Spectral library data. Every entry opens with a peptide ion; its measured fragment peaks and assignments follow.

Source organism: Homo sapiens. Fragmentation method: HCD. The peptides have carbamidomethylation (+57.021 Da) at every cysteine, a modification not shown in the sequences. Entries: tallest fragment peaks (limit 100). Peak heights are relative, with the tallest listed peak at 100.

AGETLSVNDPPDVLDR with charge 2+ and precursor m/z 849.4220
120.081 | 1; 129.066 | 2 = b2; 129.103 | 2; 130.087 | 1; 136.076 | 1; 147.113 | 4; 166.062 | 4; 175.119 | 8 = y1
187.072 | 1 = GE internal; 187.108 | 1 = SV internal; 187.144 | 1 = TL-CO internal; 197.129 | 1 = TL-H2O internal; 201.124 | 1 = LS internal; 213.088 | 4 = DP internal; 215.139 | 3 = TL internal; 216.099 | 1
218.150 | 2; 220.109 | 1; 227.176 | 1; 230.077 | 1 = ND internal; 230.113 | 7 = a3; 231.098 | 2 = ET internal; 237.134 | 6; 258.109 | 5 = b3
270.108 | 1 = GET-H2O internal; 288.120 | 4 = GET internal; 290.146 | 2 = y2; 294.182 | 4; 301.114 | 1; 302.171 | 1 = TLS internal; 326.171 | 2; 329.183 | 2
341.145 | 7 = b4-H2O; 341.216 | 1; 343.200 | 1; 344.148 | 1; 357.177 | 1; 359.155 | 6 = b4; 393.141 | 1; 401.201 | 1 = GETL internal
403.232 | 4 = y3; 407.267 | 2; 409.212 | 2 = PPDV internal; 416.177 | 1 = SVND internal; 424.257 | 5; 426.236 | 4; 427.221 | 1; 428.180 | 1
442.266 | 9; 444.247 | 5 = a5; 454.227 | 7 = b5-H2O; 472.243 | 3 = b5; 496.244 | 1; 502.297 | 7 = y4; 507.213 | 5; 509.234 | 6
523.254 | 2; 527.365 | 1; 537.343 | 4; 541.266 | 5 = b6-H2O; 555.355 | 1; 559.270 | 2 = b6; 585.786 | 1; 600.305 | 1 = y5-NH3
604.293 | 2; 613.325 | 1; 617.324 | 2 = y5; 622.357 | 4; 637.320 | 4 = PPDVLD internal; 640.323 | 4 = b7-H2O; 714.381 | 5 = y6; 770.377 | 1
773.382 | 1; 788.678 | 4; 789.013 | 7; 793.420 | 2 = y7-H2O; 794.415 | 2 = y7-NH3; 811.430 | 100 = y7; 821.698 | 4; 822.036 | 3
822.379 | 2; 887.424 | 2 = b9; 907.420 | 1; 922.464 | 3; 922.817 | 1; 926.462 | 7 = y8; 999.468 | 2; 1040.500 | 16 = y9
1113.466 | 1; 1113.983 | 6; 1139.567 | 8 = y10; 1208.613 | 1 = y11-H2O; 1226.601 | 25 = y11; 1228.614 | 1; 1339.708 | 2 = y12
Estimated confidence: confident